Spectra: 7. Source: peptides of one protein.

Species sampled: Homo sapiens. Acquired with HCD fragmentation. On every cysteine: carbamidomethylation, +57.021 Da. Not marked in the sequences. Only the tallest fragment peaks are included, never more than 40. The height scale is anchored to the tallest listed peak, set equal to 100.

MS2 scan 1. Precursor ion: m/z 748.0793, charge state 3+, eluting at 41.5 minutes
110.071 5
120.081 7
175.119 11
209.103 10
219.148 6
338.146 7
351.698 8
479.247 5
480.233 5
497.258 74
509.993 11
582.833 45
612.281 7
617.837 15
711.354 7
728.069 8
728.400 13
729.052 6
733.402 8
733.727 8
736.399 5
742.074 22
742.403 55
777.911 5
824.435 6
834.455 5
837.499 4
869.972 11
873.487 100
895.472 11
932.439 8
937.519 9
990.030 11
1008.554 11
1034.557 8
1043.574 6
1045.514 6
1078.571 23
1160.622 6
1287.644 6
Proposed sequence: VFTRALAFGDRIALVDQHGR, 0.99
Matched peaks: 873.487 b16^2, 497.258 y4, 742.403 prec-H2O^3+i, 582.833 y10^2, 1078.571 b10, 742.074 prec-H2O^3, 617.837 b11^2, 990.030 y18-NH3^2, 175.119 y1, 869.972 y16^2, 1008.554 y9, 895.472 y8, 937.519 b17^2, 1034.557 b19^2, 612.281 y5, 120.081 immonium F, 711.354 y6, 824.435 y7, 219.148 a2, 480.233 y4-NH3, 834.455 y15^2, 479.247 y4-H2O, 777.911 y14^2, 110.071 immonium H

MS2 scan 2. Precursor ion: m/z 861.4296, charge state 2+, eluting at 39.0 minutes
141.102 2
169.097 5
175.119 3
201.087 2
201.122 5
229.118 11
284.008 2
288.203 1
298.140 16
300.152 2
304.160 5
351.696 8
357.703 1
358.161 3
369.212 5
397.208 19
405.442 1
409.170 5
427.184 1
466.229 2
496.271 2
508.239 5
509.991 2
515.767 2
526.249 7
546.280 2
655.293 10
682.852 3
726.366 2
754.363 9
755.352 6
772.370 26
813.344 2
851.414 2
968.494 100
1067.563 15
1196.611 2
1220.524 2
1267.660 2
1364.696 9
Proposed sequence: VEEPAEVPVPEQGWR, 0.99
Matched peaks: 968.494 y8, 772.370 y6, 397.208 int. PAEV, 298.140 int. EPA, 1067.563 y9, 229.118 b2, 655.293 b6, 1364.696 y12, 754.363 b7, 526.249 b5, 755.352 y6-NH3, 508.239 b5-H2O, 169.097 int. PA, 201.122 a2, 175.119 y1, 358.161 b3, 682.852 y12^2, 201.087 int. AE, 546.280 y4, 1196.611 y10, 141.102 int. PA-CO, 726.366 a7, 851.414 b8, 427.184 int. EEPA

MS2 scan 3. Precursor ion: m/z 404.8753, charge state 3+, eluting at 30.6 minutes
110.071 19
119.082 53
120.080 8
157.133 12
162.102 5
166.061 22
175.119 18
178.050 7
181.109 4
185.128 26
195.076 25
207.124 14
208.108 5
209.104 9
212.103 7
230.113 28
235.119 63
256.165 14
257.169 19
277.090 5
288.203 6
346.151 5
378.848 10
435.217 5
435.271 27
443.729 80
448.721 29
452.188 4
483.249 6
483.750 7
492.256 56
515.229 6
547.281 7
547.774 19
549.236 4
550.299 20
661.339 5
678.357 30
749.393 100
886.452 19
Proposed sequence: TQPHAQDFLR, 0.99
Matched peaks: 749.393 y6, 443.729 y7^2, 235.119 int. PH, 492.256 y8^2, 678.357 y5, 230.113 b2, 435.271 y3, 550.299 y4, 110.071 immonium H, 547.774 y9-NH3^2, 886.452 y7, 175.119 y1, 207.124 int. PH-CO, 209.104 int. HA, 120.080 immonium F, 547.281 y9-H2O^2, 212.103 b2-H2O, 483.750 y8-H2O^2+i, 483.249 y8-H2O^2, 288.203 y2, 435.217 y7-NH3^2, 452.188 int. HAQD, 181.109 int. HA-CO

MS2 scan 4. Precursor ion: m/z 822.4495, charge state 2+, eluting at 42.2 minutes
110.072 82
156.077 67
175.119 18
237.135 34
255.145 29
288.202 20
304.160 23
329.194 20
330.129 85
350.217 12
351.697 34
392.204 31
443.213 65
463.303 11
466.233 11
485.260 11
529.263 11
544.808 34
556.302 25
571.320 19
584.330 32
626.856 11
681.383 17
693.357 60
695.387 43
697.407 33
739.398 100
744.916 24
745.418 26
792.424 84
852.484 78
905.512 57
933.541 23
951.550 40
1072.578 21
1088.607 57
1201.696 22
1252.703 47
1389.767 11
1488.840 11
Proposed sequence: DDVILHVLPLHHVH, 0.90
Matched peaks: 739.398 y6, 330.129 b3, 792.424 b7, 110.072 immonium H, 852.484 y7, 156.077 y1, 443.213 b4, 693.357 b6, 1088.607 y9, 905.512 b8, 1252.703 b11, 695.387 b12^2, 951.550 y8, 544.808 y9^2, 237.135 y2-H2O, 584.330 int. PLHHV, 392.204 y3, 255.145 y2, 745.418 b13^2+i, 556.302 b5, 744.916 b13^2, 1201.696 y10, 350.217 int. LHV, 529.263 y4, 626.856 b11^2, 485.260 int. PLHH, 463.303 int. VILH, 1488.840 b13, 1389.767 b12

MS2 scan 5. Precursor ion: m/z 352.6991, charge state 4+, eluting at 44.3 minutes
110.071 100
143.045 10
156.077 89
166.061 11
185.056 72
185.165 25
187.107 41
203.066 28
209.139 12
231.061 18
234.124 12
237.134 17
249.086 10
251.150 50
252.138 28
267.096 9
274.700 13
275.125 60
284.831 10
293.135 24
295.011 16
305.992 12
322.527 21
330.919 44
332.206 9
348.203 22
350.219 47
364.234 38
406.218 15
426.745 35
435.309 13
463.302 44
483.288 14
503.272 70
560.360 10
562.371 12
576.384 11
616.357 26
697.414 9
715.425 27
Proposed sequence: DDVILHVLPLHH, 0.99
Matched peaks: 110.071 immonium H, 156.077 y1, 503.272 y4, 275.125 y2-H2O, 251.150 int. LH, 350.219 int. LHV, 463.302 int. VILH, 364.234 int. ILH, 426.745 y7^2, 252.138 y4^2, 203.066 a2, 715.425 y6, 616.357 y5, 293.135 y2, 348.203 int. PLH, 322.527 y8^3, 231.061 b2, 237.134 int. HV, 406.218 y3, 483.288 y8^2, 209.139 int. HV-CO, 284.831 y7^3

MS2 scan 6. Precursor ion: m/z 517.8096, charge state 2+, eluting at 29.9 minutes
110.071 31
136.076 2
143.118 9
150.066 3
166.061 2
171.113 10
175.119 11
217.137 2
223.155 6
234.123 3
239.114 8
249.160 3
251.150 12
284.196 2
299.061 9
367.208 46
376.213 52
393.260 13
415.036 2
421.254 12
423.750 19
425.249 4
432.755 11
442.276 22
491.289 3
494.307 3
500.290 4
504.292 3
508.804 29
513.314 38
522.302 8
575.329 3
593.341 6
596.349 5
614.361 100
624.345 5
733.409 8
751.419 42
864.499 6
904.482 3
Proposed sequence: GLLHTAPVAR, 0.99
Matched peaks: 614.361 y6, 376.213 y7^2, 367.208 y7-H2O^2, 751.419 y7, 513.314 y5, 110.071 immonium H, 508.804 prec-H2O^2, 442.276 y4, 423.750 y8-H2O^2, 393.260 a4, 251.150 int. LH, 421.254 b4, 432.755 y8^2, 175.119 y1, 171.113 b2, 143.118 a2, 239.114 int. HT, 733.409 y7-H2O, 522.302 b5, 864.499 y8, 593.341 b6, 223.155 int. LH-CO, 596.349 y6-H2O, 425.249 y4-NH3, 575.329 b6-H2O, 504.292 b5-H2O, 494.307 a5, 284.196 b3

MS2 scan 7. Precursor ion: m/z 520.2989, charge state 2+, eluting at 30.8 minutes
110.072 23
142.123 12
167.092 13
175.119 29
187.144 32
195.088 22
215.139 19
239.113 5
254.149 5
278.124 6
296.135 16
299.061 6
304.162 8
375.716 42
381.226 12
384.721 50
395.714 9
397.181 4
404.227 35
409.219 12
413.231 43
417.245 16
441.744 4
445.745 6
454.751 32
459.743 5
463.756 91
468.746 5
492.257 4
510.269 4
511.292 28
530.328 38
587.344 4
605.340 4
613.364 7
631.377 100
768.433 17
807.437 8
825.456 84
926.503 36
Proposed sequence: ITGHTLLER, 0.99
Matched peaks: 631.377 y5, 463.756 y8^2, 825.456 y7, 384.721 y6^2, 413.231 y7^2, 375.716 y6-H2O^2, 530.328 y4, 926.503 y8, 404.227 y7-H2O^2, 454.751 y8-H2O^2, 187.144 a2, 175.119 y1, 511.292 prec-H2O^2, 110.072 immonium H, 195.088 int. GH, 215.139 b2, 768.433 y6, 417.245 y3, 296.135 int. TGH, 167.092 int. GH-CO, 381.226 a4, 409.219 b4, 304.162 y2, 613.364 y5-H2O, 278.124 int. TGH-H2O, 254.149 b3-H2O, 239.113 int. HT, 492.257 b5-H2O, 397.181 int. TGHT, 510.269 b5, 605.340 b6-H2O

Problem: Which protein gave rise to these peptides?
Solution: Malonate--CoA ligase ACSF3, mitochondrial (ACSF3, Q4G176).

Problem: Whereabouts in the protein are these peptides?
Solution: GLLHTAPVAR (30-39), VFTRALAFGDRIALVDQHGR (46-65), VEEPAEVPVPEQGWR (179-193), DDVILHVLPLHH (235-246), DDVILHVLPLHHVH (235-248), TQPHAQDFLR (309-318), ITGHTLLER (346-354).

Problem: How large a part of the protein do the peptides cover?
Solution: 14% of the sequence (78 out of 576 residues).